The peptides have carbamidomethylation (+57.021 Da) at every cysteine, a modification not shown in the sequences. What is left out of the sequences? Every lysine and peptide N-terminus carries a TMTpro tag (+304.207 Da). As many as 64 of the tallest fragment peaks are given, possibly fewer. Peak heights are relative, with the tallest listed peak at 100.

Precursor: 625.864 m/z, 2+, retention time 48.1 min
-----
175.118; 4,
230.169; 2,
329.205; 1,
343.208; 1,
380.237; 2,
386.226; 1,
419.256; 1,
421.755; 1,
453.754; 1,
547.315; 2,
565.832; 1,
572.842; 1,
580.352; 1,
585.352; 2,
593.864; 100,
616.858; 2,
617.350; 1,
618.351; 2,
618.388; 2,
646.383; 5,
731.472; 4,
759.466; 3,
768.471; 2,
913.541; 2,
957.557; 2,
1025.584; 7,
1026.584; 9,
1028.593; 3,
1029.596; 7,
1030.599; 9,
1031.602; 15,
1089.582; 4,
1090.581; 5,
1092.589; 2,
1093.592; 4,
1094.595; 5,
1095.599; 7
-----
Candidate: NGAVIM[+15.9949]AVR
Est. probability: 90%
Molecular formula: C47[13C]7H96N14[15N]2O15S; Monoisotopic mass: 1249.7137 Da; Matched intensity: 57%; Backbone bonds with an ion: 5 of 8; Protein: Peroxiredoxin-like 2A (PRXL2A, Q9BRX8); Residues: 73-81; Observed mass: 1249.713 Da; Residues whose order the peaks leave open: G2-A3, M6-V8
Peak identities: 175.12 (y1), 419.26 (b1), 547.32 (b3), 593.86 (p-CH4SO²⁺), 616.86 (p-H2O²⁺), 617.35 (p-NH3²⁺), 618.39 (a4), 646.38 (b4), 731.47 (a5), 759.47 (b5), 768.47 (y8-CH4SO), 913.54 (b7-CH4SO)

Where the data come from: Material from Homo sapiens was analysed. Protein digestion was performed with trypsin. Instrument: Orbitrap Fusion Lumos (fragmentation by HCD).